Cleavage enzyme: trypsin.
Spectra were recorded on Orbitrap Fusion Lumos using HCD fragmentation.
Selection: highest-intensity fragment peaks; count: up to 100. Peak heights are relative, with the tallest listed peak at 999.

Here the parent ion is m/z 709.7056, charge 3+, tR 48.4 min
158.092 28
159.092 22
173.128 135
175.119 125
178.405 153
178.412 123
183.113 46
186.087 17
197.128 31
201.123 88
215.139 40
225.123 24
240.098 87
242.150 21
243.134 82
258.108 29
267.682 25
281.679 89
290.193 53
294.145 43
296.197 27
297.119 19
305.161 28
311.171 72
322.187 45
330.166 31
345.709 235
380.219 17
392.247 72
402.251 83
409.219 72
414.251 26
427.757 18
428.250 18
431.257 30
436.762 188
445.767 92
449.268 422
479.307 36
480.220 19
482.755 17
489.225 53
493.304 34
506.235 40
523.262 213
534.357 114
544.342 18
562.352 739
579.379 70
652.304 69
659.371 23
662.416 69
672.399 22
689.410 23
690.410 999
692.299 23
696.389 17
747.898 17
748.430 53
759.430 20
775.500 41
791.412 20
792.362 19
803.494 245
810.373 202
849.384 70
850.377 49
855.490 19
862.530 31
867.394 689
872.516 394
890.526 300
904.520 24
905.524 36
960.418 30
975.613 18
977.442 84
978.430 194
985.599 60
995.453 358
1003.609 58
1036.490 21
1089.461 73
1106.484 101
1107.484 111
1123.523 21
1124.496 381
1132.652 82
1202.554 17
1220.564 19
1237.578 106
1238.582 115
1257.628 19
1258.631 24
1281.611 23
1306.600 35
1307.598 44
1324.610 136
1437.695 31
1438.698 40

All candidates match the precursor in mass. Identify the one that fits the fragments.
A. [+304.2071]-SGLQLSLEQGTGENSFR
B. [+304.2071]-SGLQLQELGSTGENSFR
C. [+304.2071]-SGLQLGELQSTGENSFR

Best fit: A
Match counts for b and y ions: 20 for A, 13 for B and 13 for C.

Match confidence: 0.99
Ion assignments: y1 (175.119), y2 (322.187), y3 (409.219), y4 (523.262), y5 (652.304), y7 (810.373), y8 (867.394), y9 (995.453), y10 (1124.496), y11 (1237.578), y12 (1324.610), y13 (1437.695), b1 (392.247), b2 (449.268), b3 (562.352), b4 (690.410), b5 (803.494), b6 (890.526), b7 (1003.609), b8 (1132.652), y1-NH3 (158.092), y2-NH3 (305.161), y4-NH3 (506.235), y6-NH3 (692.299), y7-H2O (792.362), y8-H2O (849.384), y9-H2O (977.442), y9-NH3 (978.430), y9-H2O²⁺ (489.225), y10-H2O (1106.484), y12-H2O (1306.600), b2-H2O (431.257), b3-H2O (544.342), b4-H2O (672.399), b6-H2O (872.516), b7-H2O (985.599), a3 (534.357), a4 (662.416), a5 (775.500), a6 (862.530), a7 (975.613), internal LS-CO (173.128), internal LS-H2O (183.113), internal QG (186.087), internal LS (201.123), internal LE-CO (215.139), internal LE-H2O (225.123), internal EQ-H2O (240.098), internal LQ (242.150), internal LE (243.134), internal EQ (258.108), internal SLE (330.166), y10-H2O 13C (1107.484), y11 13C (1238.582), y12-H2O 13C (1307.598), y13 13C (1438.698)